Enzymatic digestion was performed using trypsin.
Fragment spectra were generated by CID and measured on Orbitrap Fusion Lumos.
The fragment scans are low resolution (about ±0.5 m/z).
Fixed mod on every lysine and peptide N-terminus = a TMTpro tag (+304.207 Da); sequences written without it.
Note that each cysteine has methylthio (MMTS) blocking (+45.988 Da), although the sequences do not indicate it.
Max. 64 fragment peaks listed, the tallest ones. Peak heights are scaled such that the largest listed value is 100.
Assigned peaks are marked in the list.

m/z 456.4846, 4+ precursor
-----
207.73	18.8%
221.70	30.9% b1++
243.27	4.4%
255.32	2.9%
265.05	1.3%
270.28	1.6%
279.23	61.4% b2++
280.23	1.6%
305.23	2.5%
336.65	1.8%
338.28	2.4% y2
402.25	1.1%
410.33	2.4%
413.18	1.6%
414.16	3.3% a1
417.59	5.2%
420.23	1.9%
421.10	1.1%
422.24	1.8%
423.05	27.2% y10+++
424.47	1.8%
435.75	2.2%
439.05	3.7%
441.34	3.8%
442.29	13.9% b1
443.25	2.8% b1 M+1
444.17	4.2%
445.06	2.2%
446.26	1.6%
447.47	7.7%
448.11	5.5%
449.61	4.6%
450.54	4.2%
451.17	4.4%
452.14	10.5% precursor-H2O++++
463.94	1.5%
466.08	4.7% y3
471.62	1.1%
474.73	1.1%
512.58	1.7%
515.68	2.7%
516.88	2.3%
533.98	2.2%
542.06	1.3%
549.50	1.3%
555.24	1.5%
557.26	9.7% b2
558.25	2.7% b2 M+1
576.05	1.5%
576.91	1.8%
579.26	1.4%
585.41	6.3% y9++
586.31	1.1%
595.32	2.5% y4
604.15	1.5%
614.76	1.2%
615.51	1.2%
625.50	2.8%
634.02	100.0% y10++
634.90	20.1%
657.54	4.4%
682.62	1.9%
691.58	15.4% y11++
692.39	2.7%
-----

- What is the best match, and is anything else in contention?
  HDPSRPYAEQYR
Reliability: 0.99